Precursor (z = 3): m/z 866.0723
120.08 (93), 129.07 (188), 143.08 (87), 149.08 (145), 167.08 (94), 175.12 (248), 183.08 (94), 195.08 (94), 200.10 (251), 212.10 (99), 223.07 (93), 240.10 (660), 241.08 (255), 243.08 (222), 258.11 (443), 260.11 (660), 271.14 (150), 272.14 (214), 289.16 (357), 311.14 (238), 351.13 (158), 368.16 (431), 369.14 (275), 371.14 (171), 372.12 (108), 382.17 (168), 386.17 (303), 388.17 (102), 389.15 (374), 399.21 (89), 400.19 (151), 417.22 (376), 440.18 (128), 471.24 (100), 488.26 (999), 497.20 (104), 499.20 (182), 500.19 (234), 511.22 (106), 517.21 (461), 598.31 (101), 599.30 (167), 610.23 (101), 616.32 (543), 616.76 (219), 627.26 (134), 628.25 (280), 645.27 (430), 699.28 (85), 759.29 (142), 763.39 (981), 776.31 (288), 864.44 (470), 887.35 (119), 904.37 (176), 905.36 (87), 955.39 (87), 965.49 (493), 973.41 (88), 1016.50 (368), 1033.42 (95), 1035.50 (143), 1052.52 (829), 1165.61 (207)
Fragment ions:
ion	m/z
F immonium	120.08
int(AA)	143.08
y1	175.12
int(QA)	200.10
int(QE-H2O)	240.10
b2-NH3	243.08
int(QE)	258.11
b2	260.11
int(QAA)	271.14
y2-NH3	272.14
y2	289.16
int(QEQ-H2O)	368.16
b3-H2O	371.14
b3-NH3	372.12
int(QEQ)	386.17
int(QQM)	388.17
b3	389.15
y3-H2O	399.21
y3-NH3	400.19
y3	417.22
y4-NH3	471.24
y4	488.26
b4-H2O	499.20
b4-NH3	500.19
b4	517.21
y5-NH3	599.30
y5	616.32
b5-H2O	627.26
b5-NH3	628.25
b5	645.27
b6-NH3	759.29
y6	763.39
b6	776.31
y7	864.44
b7-NH3	887.35
b7	904.37
y8	965.49
b8	1033.42
y9	1052.52
y10	1165.61
Peptide matches:
- MQEQQMQEQAAQLSTTFQAQNR [very high, 99%]
Calculated monoisotopic mass: 2595.1806 Da
Error: +5.6 ppm
Explained intensity: 78%
Protein's organism: Homo sapiens
Measured neutral mass: 2595.195 Da
Residues whose order the peaks leave open: M1-Q2, Q9-Q12

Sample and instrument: Sample: Homo sapiens. Proteolysis: trypsin. Ion dissociation was performed by HCD.